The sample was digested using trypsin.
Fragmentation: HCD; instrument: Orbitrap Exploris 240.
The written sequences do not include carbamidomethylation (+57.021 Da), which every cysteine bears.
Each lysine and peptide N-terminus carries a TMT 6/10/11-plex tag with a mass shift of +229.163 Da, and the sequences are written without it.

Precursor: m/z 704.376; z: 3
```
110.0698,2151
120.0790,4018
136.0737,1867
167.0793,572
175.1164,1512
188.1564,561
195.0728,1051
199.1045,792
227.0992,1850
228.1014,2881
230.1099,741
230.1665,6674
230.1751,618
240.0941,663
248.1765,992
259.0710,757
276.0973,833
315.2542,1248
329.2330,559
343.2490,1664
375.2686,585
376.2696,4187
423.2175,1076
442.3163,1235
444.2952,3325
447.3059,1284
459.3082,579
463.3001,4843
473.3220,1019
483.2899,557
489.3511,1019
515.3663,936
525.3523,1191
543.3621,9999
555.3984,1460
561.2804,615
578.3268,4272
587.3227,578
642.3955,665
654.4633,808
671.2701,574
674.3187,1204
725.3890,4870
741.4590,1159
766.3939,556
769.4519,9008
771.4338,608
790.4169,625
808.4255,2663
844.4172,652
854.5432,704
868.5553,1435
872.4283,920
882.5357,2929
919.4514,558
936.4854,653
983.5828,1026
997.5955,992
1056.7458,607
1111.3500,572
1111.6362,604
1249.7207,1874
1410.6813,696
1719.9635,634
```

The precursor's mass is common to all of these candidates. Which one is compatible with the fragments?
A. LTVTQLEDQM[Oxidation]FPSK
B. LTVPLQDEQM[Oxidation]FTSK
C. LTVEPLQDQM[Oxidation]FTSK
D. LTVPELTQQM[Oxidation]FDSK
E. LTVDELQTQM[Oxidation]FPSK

Candidate D, LTVPELTQQM[Oxidation]FDSK.

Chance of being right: 0.99
Labelled peaks:
120.0790	Imm-F
199.1045	internal PE-CO
227.0992	internal PE
230.1099	internal TQ
230.1665	tag ion
276.0973	internal QM[Oxidation]
315.2542	a1
343.2490	b1
376.2696	y1
444.2952	b2
463.3001	y2
515.3663	a3
525.3523	b3-H2O
543.3621	b3
578.3268	y3
725.3890	y4
741.4590	a5
769.4519	b5
808.4255	y5-CH4SO
854.5432	a6
872.4283	y5
882.5357	b6
936.4854	y6-CH4SO
983.5828	b7
1111.6362	b8